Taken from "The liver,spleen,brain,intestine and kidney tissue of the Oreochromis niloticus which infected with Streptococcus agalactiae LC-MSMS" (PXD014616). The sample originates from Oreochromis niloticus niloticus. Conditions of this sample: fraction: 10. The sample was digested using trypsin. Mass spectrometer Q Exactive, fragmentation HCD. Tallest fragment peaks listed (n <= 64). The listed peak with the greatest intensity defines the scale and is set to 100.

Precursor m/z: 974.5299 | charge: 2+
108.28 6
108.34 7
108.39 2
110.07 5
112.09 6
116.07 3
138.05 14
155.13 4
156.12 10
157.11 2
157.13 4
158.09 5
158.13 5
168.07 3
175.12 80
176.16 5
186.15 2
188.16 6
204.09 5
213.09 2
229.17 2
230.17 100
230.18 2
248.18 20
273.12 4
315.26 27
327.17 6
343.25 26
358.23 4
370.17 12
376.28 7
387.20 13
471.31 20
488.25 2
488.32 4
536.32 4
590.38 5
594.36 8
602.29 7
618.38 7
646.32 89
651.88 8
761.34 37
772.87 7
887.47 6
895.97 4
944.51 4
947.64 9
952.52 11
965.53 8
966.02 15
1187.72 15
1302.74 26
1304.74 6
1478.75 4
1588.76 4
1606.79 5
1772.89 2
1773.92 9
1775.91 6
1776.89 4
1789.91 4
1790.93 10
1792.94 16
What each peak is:
y_1 175.12
y_3 387.20
y_4 488.25
y_6 646.32
y_7 761.34
b_1 343.25
b_2 471.31
b_3 618.38
b_6 1187.72
b_6^2 594.36
b_7 1302.74
b_7^2 651.88
b_12^2 887.47
y_1-18 157.11
y_1-17 158.09
y_2-17 273.12
y_3-17 370.17
a_1 315.26
a_3 590.38
precursor-18^2 965.53
precursor-17^2 966.02
internal PD 213.09
immonium R-17 112.09
intact tag 230.17
Best candidate: [TMT6plex]-IQFK[TMT6plex]PDDGTTPDR (prob. 0.99)
Mods: a TMT 6/10/11-plex tag on the N-terminus and a TMT 6/10/11-plex tag on K4
Elemental formula: C80[13C]8H140N20[15N]2O27
Matched intensity: 68%
Bond coverage: 8 of 12
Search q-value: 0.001
Organism: Oreochromis niloticus
Residues the ladder does not order: K4-D6, G8-T9, P11-D12